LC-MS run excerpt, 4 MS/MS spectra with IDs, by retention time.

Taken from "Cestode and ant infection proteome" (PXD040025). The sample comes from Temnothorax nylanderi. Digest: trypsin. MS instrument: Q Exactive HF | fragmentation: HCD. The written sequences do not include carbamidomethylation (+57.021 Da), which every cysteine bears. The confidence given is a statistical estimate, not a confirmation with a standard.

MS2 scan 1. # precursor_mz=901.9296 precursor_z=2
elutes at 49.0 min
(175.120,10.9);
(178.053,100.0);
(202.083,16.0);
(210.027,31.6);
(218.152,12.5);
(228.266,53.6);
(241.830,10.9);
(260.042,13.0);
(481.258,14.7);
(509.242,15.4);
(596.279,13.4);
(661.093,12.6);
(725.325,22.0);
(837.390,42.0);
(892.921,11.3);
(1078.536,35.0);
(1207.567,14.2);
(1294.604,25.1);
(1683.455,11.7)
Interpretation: SNLGHSEPASGFCQIAK 0.90
Elemental formula: C76H119N23O26S; Mass error: +1.6 ppm; Intensity explained: 35%; Bond coverage: 5 of 16; Stretches of unproven order: S1-N2, L3-H5, P8-I15, A16-K17
Ion assignments:
(175.120,10.9) "unknown";
(178.053,100.0) "unknown";
(202.083,16.0) "b(2)";
(210.027,31.6) "unknown";
(218.152,12.5) "y(2)";
(228.266,53.6) "unknown";
(241.830,10.9) "unknown";
(260.042,13.0) "unknown";
(481.258,14.7) "unknown";
(509.242,15.4) "b(5)";
(596.279,13.4) "b(6)";
(661.093,12.6) "unknown";
(725.325,22.0) "b(7)";
(837.390,42.0) "unknown";
(892.921,11.3) "precursor-H2O++";
(1078.536,35.0) "y(10)";
(1207.567,14.2) "y(11)";
(1294.604,25.1) "y(12)";
(1683.455,11.7) "unknown"

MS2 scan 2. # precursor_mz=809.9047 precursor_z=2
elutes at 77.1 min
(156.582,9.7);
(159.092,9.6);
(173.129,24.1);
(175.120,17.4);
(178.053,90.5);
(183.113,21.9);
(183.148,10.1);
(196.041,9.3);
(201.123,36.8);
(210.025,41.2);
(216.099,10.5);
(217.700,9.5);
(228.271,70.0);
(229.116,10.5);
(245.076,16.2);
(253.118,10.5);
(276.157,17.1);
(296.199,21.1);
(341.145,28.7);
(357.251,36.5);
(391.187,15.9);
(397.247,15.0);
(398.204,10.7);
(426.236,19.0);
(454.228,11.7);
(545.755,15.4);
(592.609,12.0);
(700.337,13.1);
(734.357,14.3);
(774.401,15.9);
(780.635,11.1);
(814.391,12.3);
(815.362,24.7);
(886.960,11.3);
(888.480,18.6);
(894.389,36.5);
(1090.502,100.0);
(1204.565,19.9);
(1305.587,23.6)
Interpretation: ISLTNPVCTEIDEK 0.99
Elemental formula: C68H115N17O26S; Mass error: +1.8 ppm; Intensity explained: 48%; Bond coverage: 8 of 13; Stretches of unproven order: I1-S2, P6-V7, T9-I11, E13-K14
Ion assignments:
(156.582,9.7) "unknown";
(159.092,9.6) "unknown";
(173.129,24.1) "a(2)";
(175.120,17.4) "unknown";
(178.053,90.5) "unknown";
(183.113,21.9) "b(2)-H2O";
(183.148,10.1) "unknown";
(196.041,9.3) "unknown";
(201.123,36.8) "b(2)";
(210.025,41.2) "unknown";
(216.099,10.5) "internal TN";
(217.700,9.5) "unknown";
(228.271,70.0) "unknown";
(229.116,10.5) "internal ID";
(245.076,16.2) "internal DE";
(253.118,10.5) "unknown";
(276.157,17.1) "y(2)";
(296.199,21.1) "b(3)-H2O";
(341.145,28.7) "unknown";
(357.251,36.5) "unknown";
(391.187,15.9) "y(3)";
(397.247,15.0) "b(4)-H2O";
(398.204,10.7) "unknown";
(426.236,19.0) "internal LTNP";
(454.228,11.7) "unknown";
(545.755,15.4) "y(9)++";
(592.609,12.0) "unknown";
(700.337,13.1) "internal PVCTEI";
(734.357,14.3) "y(6)";
(774.401,15.9) "unknown";
(780.635,11.1) "unknown";
(814.391,12.3) "unknown";
(815.362,24.7) "unknown";
(886.960,11.3) "unknown";
(888.480,18.6) "unknown";
(894.389,36.5) "y(7)";
(1090.502,100.0) "y(9)";
(1204.565,19.9) "y(10)";
(1305.587,23.6) "y(11)"

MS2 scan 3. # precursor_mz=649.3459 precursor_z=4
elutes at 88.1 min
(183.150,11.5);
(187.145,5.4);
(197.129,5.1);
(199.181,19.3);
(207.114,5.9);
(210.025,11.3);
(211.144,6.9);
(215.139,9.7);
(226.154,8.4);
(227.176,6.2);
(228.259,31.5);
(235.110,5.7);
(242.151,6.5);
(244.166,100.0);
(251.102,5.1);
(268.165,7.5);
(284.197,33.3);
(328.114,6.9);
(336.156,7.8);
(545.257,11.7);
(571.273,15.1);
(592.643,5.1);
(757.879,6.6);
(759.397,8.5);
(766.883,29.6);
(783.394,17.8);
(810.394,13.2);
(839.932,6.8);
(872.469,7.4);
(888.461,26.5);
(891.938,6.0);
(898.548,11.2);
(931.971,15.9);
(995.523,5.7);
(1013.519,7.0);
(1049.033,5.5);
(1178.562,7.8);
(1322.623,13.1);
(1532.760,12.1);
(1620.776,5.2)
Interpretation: GILITAYSPLGSPDRPWAKPDDPK 0.90
Elemental formula: C119H184N30O35; Mass error: +0.2 ppm; Intensity explained: 65%; Bond coverage: 9 of 23; Stretches of unproven order: G1-L3, I4-T5, G11-K19, P20-D22, P23-K24
Ion assignments:
(183.150,11.5) "internal PL-CO";
(187.145,5.4) "internal IT-CO";
(197.129,5.1) "internal IT-H2O";
(199.181,19.3) "internal IL-CO";
(207.114,5.9) "internal AY-CO";
(210.025,11.3) "unknown";
(211.144,6.9) "internal PL";
(215.139,9.7) "internal IT";
(226.154,8.4) "y(2)-H2O";
(227.176,6.2) "internal IL";
(228.259,31.5) "unknown";
(235.110,5.7) "internal AY";
(242.151,6.5) "unknown";
(244.166,100.0) "y(2)";
(251.102,5.1) "internal YS";
(268.165,7.5) "internal PLG";
(284.197,33.3) "b(3)";
(328.114,6.9) "internal PDD";
(336.156,7.8) "internal TAY";
(545.257,11.7) "unknown";
(571.273,15.1) "y(5)";
(592.643,5.1) "y(16)+++";
(757.879,6.6) "unknown";
(759.397,8.5) "unknown";
(766.883,29.6) "unknown";
(783.394,17.8) "y(14)++";
(810.394,13.2) "unknown";
(839.932,6.8) "y(15)++";
(872.469,7.4) "unknown";
(888.461,26.5) "y(16)++";
(891.938,6.0) "unknown";
(898.548,11.2) "unknown";
(931.971,15.9) "y(17)++";
(995.523,5.7) "unknown";
(1013.519,7.0) "y(18)++";
(1049.033,5.5) "y(19)++";
(1178.562,7.8) "unknown";
(1322.623,13.1) "unknown";
(1532.760,12.1) "unknown";
(1620.776,5.2) "unknown"

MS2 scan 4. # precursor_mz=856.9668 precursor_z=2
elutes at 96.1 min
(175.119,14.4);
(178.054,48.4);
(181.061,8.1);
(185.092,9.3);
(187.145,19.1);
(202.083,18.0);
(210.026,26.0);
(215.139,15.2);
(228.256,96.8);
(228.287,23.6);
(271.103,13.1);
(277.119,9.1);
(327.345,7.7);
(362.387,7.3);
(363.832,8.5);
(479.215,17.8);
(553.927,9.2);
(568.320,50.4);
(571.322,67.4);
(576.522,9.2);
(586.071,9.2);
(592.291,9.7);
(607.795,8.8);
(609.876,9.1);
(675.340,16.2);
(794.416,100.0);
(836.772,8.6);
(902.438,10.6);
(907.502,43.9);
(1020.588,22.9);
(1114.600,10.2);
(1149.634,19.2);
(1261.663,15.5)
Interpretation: TITTFEILPEPPAQR 0.99
Elemental formula: C78H125N19O24; Mass error: +2.7 ppm; Intensity explained: 42%; Bond coverage: 7 of 14; Stretches of unproven order: T1-I2, T3-F5, P9-E10, P11-Q14
Ion assignments:
(175.119,14.4) "y(1)";
(178.054,48.4) "unknown";
(181.061,8.1) "unknown";
(185.092,9.3) "unknown";
(187.145,19.1) "a(2)";
(202.083,18.0) "unknown";
(210.026,26.0) "unknown";
(215.139,15.2) "b(2)";
(228.256,96.8) "unknown";
(228.287,23.6) "unknown";
(271.103,13.1) "unknown";
(277.119,9.1) "unknown";
(327.345,7.7) "unknown";
(362.387,7.3) "unknown";
(363.832,8.5) "unknown";
(479.215,17.8) "internal TTFE";
(553.927,9.2) "unknown";
(568.320,50.4) "y(5)";
(571.322,67.4) "unknown";
(576.522,9.2) "unknown";
(586.071,9.2) "unknown";
(592.291,9.7) "unknown";
(607.795,8.8) "unknown";
(609.876,9.1) "unknown";
(675.340,16.2) "b(6)-H2O";
(794.416,100.0) "y(7)";
(836.772,8.6) "unknown";
(902.438,10.6) "unknown";
(907.502,43.9) "y(8)";
(1020.588,22.9) "y(9)";
(1114.600,10.2) "unknown";
(1149.634,19.2) "y(10)";
(1261.663,15.5) "unknown"